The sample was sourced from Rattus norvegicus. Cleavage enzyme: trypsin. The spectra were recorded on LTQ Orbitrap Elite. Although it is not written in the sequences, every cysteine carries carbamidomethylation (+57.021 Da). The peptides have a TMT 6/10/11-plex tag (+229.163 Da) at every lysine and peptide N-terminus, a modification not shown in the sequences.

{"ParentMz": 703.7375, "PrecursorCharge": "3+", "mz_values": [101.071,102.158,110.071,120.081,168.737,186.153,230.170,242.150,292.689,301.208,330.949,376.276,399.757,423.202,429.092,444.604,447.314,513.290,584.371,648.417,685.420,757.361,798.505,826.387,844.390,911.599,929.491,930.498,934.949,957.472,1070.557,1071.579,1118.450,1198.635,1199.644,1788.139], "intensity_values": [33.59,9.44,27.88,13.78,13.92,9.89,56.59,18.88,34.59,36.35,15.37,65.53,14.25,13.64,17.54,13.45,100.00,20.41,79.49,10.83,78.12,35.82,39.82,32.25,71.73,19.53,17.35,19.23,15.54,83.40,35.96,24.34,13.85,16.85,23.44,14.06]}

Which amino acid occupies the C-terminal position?
Lysine, written K.

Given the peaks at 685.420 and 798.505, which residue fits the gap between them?
Measured gap 113.085 versus residue mass 113.084: a match to leucine or isoleucine (L/I).

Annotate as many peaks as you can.
y1 +K (376.28); y2 +A (447.31); y3 +H (584.37); y3^2 (292.69); y4 +T (685.42); y5 +L (798.51); y5^2 (399.76); y6 +L (911.60); b1 +A (301.21); b3 +PD (513.29); b5 +ED (757.36); b6 +S (844.39); b7 +L (957.47); b8 +I (1070.56); b6-H2O (826.39); internal IQ (242.15); imm Q (101.07); imm H (110.07); cleaved tag (230.17)

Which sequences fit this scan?
APDEDSLIQLLTHAK
Reliability: 99%

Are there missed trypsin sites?
Zero.

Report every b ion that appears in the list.
b1, b3, b5, b6, b7 and b8.

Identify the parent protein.
Peptidyl-tRNA hydrolase 2, mitochondrial (Ptrh2, F6S1A7), residues 122 to 136.

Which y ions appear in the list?
y1, y2, y3, y4, y5 and y6.